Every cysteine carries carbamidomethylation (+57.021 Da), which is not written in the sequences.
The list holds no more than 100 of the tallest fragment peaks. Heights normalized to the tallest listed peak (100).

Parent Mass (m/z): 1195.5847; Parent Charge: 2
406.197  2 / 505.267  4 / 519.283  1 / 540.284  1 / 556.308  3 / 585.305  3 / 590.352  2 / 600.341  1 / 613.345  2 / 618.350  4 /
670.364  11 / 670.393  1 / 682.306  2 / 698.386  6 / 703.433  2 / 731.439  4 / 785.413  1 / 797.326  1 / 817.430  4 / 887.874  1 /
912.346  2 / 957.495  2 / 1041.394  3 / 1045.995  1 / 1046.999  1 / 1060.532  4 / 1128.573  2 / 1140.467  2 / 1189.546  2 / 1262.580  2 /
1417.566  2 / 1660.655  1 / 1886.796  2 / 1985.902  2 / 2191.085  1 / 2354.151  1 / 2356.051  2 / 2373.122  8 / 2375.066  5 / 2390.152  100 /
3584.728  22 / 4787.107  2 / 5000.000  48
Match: WIDGILSSQQSDGWFGPNNLR (90%)
Modifications: none
Formula: C107H156N30O33
Calculated mass: 2389.1451 Da
Precursor error: +4.1 ppm
Bond coverage: 9 of 20
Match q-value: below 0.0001
Order taken from the database: W1-I2, D3-I5, S8-Q10, S11-D12, G13-W14, P17-R21
Identified fragments: 585.305 (b5), 613.345 (y5), 670.364 (y6), 670.393 (a6), 698.386 (b6), 785.413 (b7), 817.430 (y7), 1045.995 (y19++), 1060.532 (y9), 1128.573 (b10), 1262.580 (y11), 2390.152 (parent)
Looks chimeric with: ELYVLLNENYVEDDDNMFR, charge 2, m/z 1196.05; its peaks: 406.197 (b3), 505.267 (b4), 618.350 (b5), 797.326 (y6), 912.346 (y7), 1041.394 (y8), 1140.467 (y9), 1417.566 (y11), 1660.655 (y13), 1985.902 (y16)

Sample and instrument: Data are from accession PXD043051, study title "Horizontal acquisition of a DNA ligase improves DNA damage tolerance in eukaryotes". The sample derives from Adineta vaga. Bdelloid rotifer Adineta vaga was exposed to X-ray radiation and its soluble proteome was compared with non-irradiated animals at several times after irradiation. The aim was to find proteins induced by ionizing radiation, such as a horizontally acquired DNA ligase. Recorded for this sample: material: whole animal soluble protein extract. enzyme=trypsin. Data were collected on timsTOF Pro.